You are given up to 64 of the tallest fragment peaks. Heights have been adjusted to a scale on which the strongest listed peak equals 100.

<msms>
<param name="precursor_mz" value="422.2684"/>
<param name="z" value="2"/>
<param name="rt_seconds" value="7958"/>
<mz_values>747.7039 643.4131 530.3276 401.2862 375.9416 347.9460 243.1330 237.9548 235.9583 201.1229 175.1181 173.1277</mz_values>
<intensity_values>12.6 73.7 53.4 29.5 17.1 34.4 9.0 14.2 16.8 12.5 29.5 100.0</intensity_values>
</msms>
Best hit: LSLEILR, probability 98%
Theoretical neutral mass: 842.5226 Da
Error: -0.4 ppm
Intensity explained: 76%
Backbone bonds with an ion: 4 of 6
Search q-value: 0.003
Neutral mass: 842.522 Da
Peptide ends: one end was not made by the enzyme
Peak annotations: 173.1277 (a2) | 175.1181 (y1) | 201.1229 (b2) | 243.1330 (internal-LE) | 401.2862 (y3) | 530.3276 (y4) | 643.4131 (y5)

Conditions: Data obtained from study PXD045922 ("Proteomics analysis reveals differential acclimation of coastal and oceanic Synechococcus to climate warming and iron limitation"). Sample details: organism: Synechococcus sp; material: cells; medium: Aquil synthetic seawater. Cleaved with trypsin. Spectrometer: Q Exactive.